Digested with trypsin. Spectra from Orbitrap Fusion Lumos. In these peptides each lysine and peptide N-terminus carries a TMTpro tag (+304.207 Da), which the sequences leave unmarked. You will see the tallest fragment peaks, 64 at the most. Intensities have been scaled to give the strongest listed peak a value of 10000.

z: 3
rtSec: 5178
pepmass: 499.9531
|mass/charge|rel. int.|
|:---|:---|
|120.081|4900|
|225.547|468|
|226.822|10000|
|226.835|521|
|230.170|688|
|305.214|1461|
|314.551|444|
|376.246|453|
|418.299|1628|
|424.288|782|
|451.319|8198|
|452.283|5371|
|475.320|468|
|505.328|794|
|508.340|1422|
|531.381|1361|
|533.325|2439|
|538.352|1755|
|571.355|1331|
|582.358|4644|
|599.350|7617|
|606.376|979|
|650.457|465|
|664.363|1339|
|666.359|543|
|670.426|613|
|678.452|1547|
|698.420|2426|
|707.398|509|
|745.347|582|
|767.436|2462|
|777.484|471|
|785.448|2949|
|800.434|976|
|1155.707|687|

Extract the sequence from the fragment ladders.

At charge 3+, a precursor m/z of 499.9531 gives a neutral mass of 1496.837 Da.

y ladder as read from the C-terminus, with water plus a proton (19.018) as the base:
y1 451.319: +432.301 = K(+304.21)
y2 582.358: +131.039 = M
y4 800.434: +218.076 = a mass that would fit A + M(+15.99), or M + S
Difference between MH+ and the last y ion: 697.41 = residues left unassigned

b series from the N-terminal end, starting value H+ (1.007):
b1 452.283: +451.276 = F with the terminal +304.21
b2 599.350: +147.067 = F
b3 698.420: +99.070 = V
b4 785.448: +87.028 = S
From the final b ion to the full peptide (MH+, water subtracted): 694.39 = residues left unassigned

From b 785.448, y 582.358 and the neutral mass: 131.05 = M

For the matched peptide, FFVSMMK, the calculated mass is 1496.838 Da.

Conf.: firm
Identified fragments:
y1+ 451.319
b2+ 599.350
b1+ 452.283
F immonium 120.081
y2+ 582.358
b4+ 785.448
b4-H2O+ 767.436
b3+ 698.420
intact tag 305.214
a2+ 571.355
y4+ 800.434
a1+ 424.288
a3+ 670.426